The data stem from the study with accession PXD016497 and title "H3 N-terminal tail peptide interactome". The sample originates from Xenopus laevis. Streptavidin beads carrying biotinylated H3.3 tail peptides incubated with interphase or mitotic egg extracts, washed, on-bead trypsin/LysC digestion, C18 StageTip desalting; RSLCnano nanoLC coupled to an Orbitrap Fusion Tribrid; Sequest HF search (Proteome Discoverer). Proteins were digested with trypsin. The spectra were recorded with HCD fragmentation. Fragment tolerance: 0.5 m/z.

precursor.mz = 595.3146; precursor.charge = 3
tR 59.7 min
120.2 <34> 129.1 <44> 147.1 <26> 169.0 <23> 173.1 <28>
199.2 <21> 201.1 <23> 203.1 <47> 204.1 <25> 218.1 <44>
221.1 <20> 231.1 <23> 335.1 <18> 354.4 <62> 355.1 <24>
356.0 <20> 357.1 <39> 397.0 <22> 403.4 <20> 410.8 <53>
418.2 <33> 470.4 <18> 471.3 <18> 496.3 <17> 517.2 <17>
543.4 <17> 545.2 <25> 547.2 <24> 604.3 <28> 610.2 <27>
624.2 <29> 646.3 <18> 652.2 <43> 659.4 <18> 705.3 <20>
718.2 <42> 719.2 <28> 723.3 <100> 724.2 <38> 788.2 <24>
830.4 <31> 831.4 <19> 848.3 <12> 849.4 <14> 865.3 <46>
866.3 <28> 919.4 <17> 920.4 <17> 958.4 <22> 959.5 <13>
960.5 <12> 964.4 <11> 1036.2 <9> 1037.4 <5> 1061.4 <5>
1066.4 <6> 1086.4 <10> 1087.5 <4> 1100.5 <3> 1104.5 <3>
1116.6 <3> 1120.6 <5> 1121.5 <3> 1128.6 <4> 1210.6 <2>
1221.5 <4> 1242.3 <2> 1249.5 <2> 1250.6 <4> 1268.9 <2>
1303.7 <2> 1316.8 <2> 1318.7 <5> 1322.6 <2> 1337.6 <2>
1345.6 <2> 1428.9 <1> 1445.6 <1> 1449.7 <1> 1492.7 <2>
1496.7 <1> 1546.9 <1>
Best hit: GGSTHLGLPVFNSVAEAK
How sure: very high
Modified residues: none | Calculated monoisotopic mass: 1782.9264 Da | Mass error: -2.5 ppm | Matched intensity: 43% | Cleavages seen: 10 of 17 | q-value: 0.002 | Species: Xenopus laevis | Order not shown by the fragments: G1-G7, A15-E16
Marked peaks:
120.2,immonium F
129.1,y1-H2O
147.1,y1
201.1,y2-NH3
218.1,y2
410.8,b9^2
418.2,y4
517.2,y5
604.3,y6
610.2,b7
705.3,b8-H2O
718.2,y7
723.3,b8
724.2,b8 13C
848.3,y8-NH3
865.3,y8
866.3,y8 13C
919.4,b10
964.4,y9
1061.4,y10
1066.4,b11
1249.5,b13-H2O
1250.6,b13-NH3